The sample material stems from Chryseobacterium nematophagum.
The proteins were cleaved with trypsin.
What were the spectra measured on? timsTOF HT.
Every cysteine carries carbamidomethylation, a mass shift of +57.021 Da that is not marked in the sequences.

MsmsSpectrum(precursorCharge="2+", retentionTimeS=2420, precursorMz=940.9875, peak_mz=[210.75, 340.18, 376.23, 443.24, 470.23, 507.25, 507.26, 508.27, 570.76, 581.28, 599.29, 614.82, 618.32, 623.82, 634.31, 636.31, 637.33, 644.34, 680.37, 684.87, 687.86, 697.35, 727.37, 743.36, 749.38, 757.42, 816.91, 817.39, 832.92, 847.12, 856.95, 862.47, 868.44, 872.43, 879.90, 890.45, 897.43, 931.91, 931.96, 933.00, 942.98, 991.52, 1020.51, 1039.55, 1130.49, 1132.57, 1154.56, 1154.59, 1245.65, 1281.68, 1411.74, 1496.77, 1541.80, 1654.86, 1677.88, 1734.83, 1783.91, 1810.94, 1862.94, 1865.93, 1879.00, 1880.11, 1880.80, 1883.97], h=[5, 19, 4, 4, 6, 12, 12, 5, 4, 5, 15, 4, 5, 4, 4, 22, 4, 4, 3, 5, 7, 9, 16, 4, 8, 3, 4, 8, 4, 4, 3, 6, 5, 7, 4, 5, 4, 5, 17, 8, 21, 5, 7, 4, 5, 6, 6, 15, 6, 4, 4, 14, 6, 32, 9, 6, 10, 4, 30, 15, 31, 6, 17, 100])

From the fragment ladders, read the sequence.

The precursor is at m/z 940.9875, its charge is 2+, and its neutral mass is 1879.960 Da.

y ions read from the C-terminal end; the starting point is water plus a proton (19.018):
y? 507.26: +488.24 = residues not identified by this step
y? 636.31: +129.05 = E
y? 749.38: +113.07 = L/I
y? 862.47: +113.09 = L/I
y? 991.52: +129.05 = E
y? 1654.86: +663.34 = residues not identified by this step
y? 1783.91: +129.05 = E
Interval from the last y ion to the full peptide (MH+): 97.06 = P

b series, read from the N-terminus, beginning at a proton (1.007):
b? 340.18: +339.17 = residues not identified by this step
b? 599.29: +259.11 = a mass that would fit C(+57.02) + V, or M + Q
b? 727.37: +128.08 = K
b? 890.45: +163.08 = Y
b? 1132.57: +242.12 = a mass that would fit E + L/I, or K + N, or N + Q
b? 1245.65: +113.08 = L/I
b? 1734.83: +489.18 = residues not identified by this step
From: last b ion; to: whole peptide (MH+ - H2O); difference: 128.13 = K

Joining the ladders at b 340.18 and y 1654.86: 113.07 = L/I
Joining the ladders at b 1734.83 and y 507.26: 360.12 = residues not identified by this step

Combined: PEL(259.11 Da)KYELLE(360.12 Da)K. These steps give only the mass of each gap. I and L are not distinguished.

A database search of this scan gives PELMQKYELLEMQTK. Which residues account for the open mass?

Gap 259.11 -> MQ (259.099)
Gap 360.12 -> MQT (360.147)
Whole peptide: calculated 1879.942 Da, measured 1879.960.

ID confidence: very high, 99%
Peak assignments:
b3: 340.18
y4: 507.26
b5-H2O: 581.28
b5: 599.29
b10-NH3 2+: 614.82
y5: 636.31
b11 2+: 687.86
y11-NH3 2+: 697.35
b6: 727.37
y6: 749.38
b13 2+: 817.39
y7: 862.47
b7-H2O: 872.43
b7: 890.45
p-H2O 2+: 931.96
y8: 991.52
b9: 1132.57
y9: 1154.56
b10: 1245.65
y13: 1654.86
b14: 1734.83
y14: 1783.91